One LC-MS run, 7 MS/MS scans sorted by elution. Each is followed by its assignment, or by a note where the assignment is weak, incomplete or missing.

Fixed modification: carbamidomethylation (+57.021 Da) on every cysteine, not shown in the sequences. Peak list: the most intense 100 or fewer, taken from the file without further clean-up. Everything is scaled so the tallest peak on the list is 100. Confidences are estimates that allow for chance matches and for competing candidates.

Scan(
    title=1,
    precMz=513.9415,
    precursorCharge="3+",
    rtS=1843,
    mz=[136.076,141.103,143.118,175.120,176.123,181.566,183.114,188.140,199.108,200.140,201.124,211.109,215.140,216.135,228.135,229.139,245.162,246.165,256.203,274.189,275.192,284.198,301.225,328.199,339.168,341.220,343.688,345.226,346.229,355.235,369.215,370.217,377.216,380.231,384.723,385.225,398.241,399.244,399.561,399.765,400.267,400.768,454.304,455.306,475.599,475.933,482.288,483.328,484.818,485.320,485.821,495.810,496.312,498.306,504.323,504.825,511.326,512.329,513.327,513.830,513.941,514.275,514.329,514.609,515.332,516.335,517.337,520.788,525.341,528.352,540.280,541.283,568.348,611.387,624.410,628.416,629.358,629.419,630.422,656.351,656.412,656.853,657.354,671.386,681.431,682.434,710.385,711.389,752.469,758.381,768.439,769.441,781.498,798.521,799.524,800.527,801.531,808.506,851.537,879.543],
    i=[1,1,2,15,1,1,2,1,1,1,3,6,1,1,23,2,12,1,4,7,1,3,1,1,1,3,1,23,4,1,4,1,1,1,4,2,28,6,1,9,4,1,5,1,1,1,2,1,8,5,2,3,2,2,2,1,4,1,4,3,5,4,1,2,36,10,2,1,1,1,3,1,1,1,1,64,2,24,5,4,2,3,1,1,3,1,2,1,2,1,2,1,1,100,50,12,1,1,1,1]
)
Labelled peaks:
y1: 175.120
y2: 345.226
y3: 482.288
y4: 629.358
y8(2+): 520.788
y9(3+): 399.561
y10(2+): 656.351
y11(3+): 475.599
y2-17: 328.199
b2-18: 211.109
a2: 201.124
prec(3+): 513.941
immonium K(ac): 143.118
y1 13C: 176.123
y2 13C: 346.229
y11(3+) 13C: 475.933
prec(3+) 13C: 514.275
prec(3+) 13C2: 514.609
y10(2+) 13C: 656.853
y10(2+) 13C2: 657.354
What it could be:
  DLDRPGSK[Acetyl]FHK[Acetyl]R (confidence 0.35)

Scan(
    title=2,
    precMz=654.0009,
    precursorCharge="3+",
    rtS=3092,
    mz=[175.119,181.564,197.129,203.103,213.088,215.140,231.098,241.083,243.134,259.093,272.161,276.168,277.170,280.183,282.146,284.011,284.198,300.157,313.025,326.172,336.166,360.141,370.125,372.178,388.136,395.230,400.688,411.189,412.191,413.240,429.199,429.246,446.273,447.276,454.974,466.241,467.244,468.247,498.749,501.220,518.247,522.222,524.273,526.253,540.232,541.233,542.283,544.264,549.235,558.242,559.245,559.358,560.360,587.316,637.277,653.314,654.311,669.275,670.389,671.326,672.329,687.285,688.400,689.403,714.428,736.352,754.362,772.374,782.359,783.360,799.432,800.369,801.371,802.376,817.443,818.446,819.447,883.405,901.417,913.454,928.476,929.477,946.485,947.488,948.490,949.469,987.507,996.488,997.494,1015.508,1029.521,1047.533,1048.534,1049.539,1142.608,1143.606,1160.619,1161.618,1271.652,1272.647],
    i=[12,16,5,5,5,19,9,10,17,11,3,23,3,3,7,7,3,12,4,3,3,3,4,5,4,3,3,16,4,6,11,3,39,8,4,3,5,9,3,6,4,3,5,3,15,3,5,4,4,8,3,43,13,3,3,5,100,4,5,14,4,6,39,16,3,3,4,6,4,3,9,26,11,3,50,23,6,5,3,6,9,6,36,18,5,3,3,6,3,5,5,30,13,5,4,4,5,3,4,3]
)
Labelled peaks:
y1: 175.119
y2: 276.168
y3: 446.273
y4: 559.358
y4(2+): 280.183
y5: 688.400
y6: 817.443
y7: 946.485
y8: 1047.533
y8(2+): 524.273
y9: 1160.619
b2: 243.134
b3: 372.178
b4: 501.220
b5: 671.326
b5(2+): 336.166
b6: 800.369
b6(2+): 400.688
b7: 913.454
y3-17: 429.246
y5-18: 670.389
y6-18: 799.432
y7-18: 928.476
y8-18: 1029.521
y9-18: 1142.608
y10-18: 1271.652
b6-18: 782.359
b8-18: 996.488
b8-18(2+): 498.749
a2: 215.140
a6: 772.374
internal TE-28: 203.103
internal TE-18: 213.088
internal TE: 231.098
internal EE-18: 241.083
internal EE: 259.093
internal K[Acetyl]T: 272.161
internal EK[Acetyl]-18: 282.146
internal LK[Acetyl]: 284.198
internal EK[Acetyl]: 300.157
internal TEE: 360.141
internal EEE-18: 370.125
internal EEE: 388.136
internal K[Acetyl]EL-18: 395.230
internal EEK[Acetyl]-18: 411.189
internal K[Acetyl]EL: 413.240
internal EEK[Acetyl]: 429.199
internal EK[Acetyl]EL: 542.283
internal EEEK[Acetyl]: 558.242
y2 13C: 277.170
internal EEK[Acetyl]-18 13C: 412.191
y3 13C: 447.276
internal EEEK[Acetyl] 13C: 559.245
y4 13C: 560.360
b5 13C: 672.329
y5 13C: 689.403
b6-18 13C: 783.360
b6 13C: 801.371
b6 13C2: 802.376
y6 13C: 818.446
y6 13C2: 819.447
y7-18 13C: 929.477
y7 13C: 947.488
y7 13C2: 948.490
b8-18 13C: 997.494
y8 13C: 1048.534
y8 13C2: 1049.539
y9-18 13C: 1143.606
y9 13C: 1161.618
y10-18 13C: 1272.647
What it could be:
  IEEEK[Acetyl]ELTEEELK[Acetyl]TR (confidence 0.90)

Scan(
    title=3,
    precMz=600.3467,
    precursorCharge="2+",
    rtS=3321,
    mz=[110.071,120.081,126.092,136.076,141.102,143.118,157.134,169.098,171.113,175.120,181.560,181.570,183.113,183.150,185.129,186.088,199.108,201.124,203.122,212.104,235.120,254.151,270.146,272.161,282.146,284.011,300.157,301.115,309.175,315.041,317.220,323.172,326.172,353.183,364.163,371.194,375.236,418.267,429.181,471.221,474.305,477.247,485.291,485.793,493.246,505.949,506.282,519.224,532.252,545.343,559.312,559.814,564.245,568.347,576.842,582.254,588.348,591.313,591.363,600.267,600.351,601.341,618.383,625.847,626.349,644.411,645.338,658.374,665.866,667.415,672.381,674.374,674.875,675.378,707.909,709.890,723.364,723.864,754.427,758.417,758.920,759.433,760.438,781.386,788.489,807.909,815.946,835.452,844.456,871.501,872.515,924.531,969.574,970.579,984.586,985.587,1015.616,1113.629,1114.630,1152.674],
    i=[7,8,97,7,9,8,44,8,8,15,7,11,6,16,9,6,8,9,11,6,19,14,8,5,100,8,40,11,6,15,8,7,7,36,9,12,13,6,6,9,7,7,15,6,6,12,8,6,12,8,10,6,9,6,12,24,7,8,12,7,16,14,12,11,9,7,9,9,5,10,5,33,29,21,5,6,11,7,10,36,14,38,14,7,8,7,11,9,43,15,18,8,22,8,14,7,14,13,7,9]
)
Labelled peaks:
y1: 175.120
y4: 545.343
y5: 644.411
y6: 759.433
y7: 872.515
y8: 969.574
y8(2+): 485.291
b7: 754.427
b8: 924.531
a2: 203.122
immonium K(ac)-17: 126.092
immonium K(ac): 143.118
y8(2+) 13C: 485.793
y6 13C: 760.438
y8 13C: 970.579
What it could be:
  MVPIDVVK[Acetyl]TR (confidence 0.90)

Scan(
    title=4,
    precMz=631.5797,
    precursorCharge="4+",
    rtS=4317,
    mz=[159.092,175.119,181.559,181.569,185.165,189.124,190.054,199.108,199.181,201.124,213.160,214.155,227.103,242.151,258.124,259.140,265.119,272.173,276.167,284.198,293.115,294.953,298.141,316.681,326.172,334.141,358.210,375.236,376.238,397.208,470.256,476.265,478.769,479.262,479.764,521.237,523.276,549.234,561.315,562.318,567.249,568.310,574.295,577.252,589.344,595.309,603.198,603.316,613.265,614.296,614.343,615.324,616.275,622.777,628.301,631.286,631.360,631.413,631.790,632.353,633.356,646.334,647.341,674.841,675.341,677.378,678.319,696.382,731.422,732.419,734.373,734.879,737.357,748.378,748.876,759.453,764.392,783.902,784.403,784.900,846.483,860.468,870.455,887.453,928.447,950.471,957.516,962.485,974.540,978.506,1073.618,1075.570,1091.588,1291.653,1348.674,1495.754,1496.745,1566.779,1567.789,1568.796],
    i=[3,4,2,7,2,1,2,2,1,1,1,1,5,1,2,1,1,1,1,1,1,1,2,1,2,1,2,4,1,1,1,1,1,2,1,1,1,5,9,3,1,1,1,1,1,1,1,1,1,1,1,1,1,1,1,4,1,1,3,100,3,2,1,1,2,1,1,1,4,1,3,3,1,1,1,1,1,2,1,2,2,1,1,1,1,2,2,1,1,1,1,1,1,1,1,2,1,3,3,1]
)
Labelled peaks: nothing assigned
What it could be: no confident match

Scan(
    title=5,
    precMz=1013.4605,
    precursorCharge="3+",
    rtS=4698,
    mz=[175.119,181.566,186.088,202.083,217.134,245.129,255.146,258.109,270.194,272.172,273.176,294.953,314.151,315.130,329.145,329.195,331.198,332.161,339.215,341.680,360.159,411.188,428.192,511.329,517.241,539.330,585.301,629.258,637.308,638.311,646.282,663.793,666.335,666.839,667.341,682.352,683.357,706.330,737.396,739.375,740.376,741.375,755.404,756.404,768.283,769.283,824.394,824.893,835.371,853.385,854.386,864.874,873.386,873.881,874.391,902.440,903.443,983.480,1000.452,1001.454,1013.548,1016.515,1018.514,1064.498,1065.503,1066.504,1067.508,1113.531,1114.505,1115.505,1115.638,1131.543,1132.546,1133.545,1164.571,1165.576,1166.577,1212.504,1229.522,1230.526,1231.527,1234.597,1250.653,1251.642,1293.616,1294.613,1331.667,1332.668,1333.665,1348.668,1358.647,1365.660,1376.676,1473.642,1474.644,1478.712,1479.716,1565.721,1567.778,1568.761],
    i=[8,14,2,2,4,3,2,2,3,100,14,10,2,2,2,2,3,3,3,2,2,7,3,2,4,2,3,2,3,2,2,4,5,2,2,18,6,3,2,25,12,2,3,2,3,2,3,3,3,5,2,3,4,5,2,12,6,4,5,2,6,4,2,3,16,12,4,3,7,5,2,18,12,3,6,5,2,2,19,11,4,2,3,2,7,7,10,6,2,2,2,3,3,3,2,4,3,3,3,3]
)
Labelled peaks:
y1: 175.119
y2: 272.172
y5: 585.301
y6: 682.352
y6(2+): 341.680
y7: 739.375
y8: 902.440
y9: 1065.503
y10: 1164.571
y11: 1293.616
y14: 1565.721
b2: 270.194
b5: 637.308
b7: 853.385
b8: 1000.452
b9: 1114.505
b10: 1229.522
b11(2+): 663.793
b12: 1473.642
b15(2+): 873.386
y2-17: 255.146
b3-98: 339.215
b5-98: 539.330
b6-18: 706.330
b7-98: 755.404
b7-18: 835.371
b9-98: 1016.515
b10-98: 1131.543
b10-17: 1212.504
b15-98(2+): 824.394
b15-17(2+): 864.874
internal NA: 186.088
internal SN: 202.083
internal PF-28: 217.134
internal PF: 245.129
internal PFS-18: 314.151
internal NAE: 315.130
internal PFS: 332.161
internal DPF: 360.159
internal PPTD: 411.188
internal PFSNA: 517.241
internal PFSNAE: 646.282
y2 13C: 273.176
b5 13C: 638.311
y6 13C: 683.357
y7 13C: 740.376
y7 13C2: 741.375
b7-98 13C: 756.404
b15-98(2+) 13C: 824.893
b7 13C: 854.386
b15(2+) 13C: 873.881
y8 13C: 903.443
b8 13C: 1001.454
y9 13C: 1066.504
y9 13C2: 1067.508
b9 13C: 1115.505
b10-98 13C: 1132.546
b10-98 13C2: 1133.545
y10 13C: 1165.576
y10 13C2: 1166.577
b10 13C: 1230.526
b10 13C2: 1231.527
y11 13C: 1294.613
b12 13C: 1474.644
What it could be:
  RLS[Phospho]SLSEFNDPFSNAEVYYGPPTDPR (confidence 0.65)
  RLSS[Phospho]LSEFNDPFSNAEVYYGPPTDPR (confidence 0.35)
Too few site-determining ions to place the modification firmly.

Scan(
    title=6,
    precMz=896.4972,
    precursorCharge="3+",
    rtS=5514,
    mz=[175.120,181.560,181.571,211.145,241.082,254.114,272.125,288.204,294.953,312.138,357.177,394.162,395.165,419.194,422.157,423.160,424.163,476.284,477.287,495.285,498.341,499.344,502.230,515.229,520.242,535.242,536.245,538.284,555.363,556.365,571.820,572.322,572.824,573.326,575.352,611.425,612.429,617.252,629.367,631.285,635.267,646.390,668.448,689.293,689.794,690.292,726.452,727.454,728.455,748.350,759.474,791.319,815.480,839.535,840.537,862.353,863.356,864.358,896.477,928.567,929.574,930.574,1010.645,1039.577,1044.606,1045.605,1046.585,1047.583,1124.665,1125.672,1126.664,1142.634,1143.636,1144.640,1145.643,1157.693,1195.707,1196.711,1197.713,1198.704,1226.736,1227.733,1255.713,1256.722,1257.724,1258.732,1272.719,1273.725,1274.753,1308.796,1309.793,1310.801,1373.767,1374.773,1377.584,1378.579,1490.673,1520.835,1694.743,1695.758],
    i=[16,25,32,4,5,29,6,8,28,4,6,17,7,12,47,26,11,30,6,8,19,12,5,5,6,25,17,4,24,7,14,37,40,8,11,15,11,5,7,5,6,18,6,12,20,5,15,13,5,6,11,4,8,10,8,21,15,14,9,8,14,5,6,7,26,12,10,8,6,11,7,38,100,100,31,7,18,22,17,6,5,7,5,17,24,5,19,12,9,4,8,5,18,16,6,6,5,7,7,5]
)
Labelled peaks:
y1: 175.120
y2: 288.204
y5: 555.363
y6: 668.448
y7: 815.480
y8: 928.567
y11: 1226.736
b10: 1039.577
y5 13C: 556.365
y11 13C: 1227.733
What it could be:
  IVVK[Acetyl]DSAVNAVCYGAK[Acetyl]LM[Oxidation]IPGLLR (confidence 0.35)

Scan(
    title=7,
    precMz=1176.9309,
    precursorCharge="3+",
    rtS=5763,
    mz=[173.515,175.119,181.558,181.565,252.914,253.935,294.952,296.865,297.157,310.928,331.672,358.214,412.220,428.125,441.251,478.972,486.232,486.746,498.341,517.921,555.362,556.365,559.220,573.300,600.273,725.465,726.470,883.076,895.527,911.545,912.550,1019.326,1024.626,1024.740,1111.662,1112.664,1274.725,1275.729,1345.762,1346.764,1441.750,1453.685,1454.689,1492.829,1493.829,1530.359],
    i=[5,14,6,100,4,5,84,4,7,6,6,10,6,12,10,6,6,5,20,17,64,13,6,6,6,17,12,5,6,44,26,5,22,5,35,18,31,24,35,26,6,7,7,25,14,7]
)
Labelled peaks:
y1: 175.119
y4: 498.341
y5: 555.362
y6: 725.465
y7: 911.545
y8: 1024.626
y9: 1111.662
y10: 1274.725
y11: 1345.762
y12: 1492.829
b4: 412.220
b3-18: 297.157
internal PFL: 358.214
y5 13C: 556.365
y6 13C: 726.470
y7 13C: 912.550
y9 13C: 1112.664
y10 13C: 1275.729
y11 13C: 1346.764
y12 13C: 1493.829
What it could be:
  VTNPFLTEGEGEYNGGSNK[Acetyl]FAYSIWK[Acetyl]GPIIR (confidence 0.35)

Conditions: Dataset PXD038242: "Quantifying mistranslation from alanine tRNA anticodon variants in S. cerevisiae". Source organism: Saccharomyces cerevisiae. Conditions of this sample: material: cells; medium: medium lacking leucine and uracil. Digestion was done with trypsin. MS2 spectra: HCD, acquired on Orbitrap Eclipse.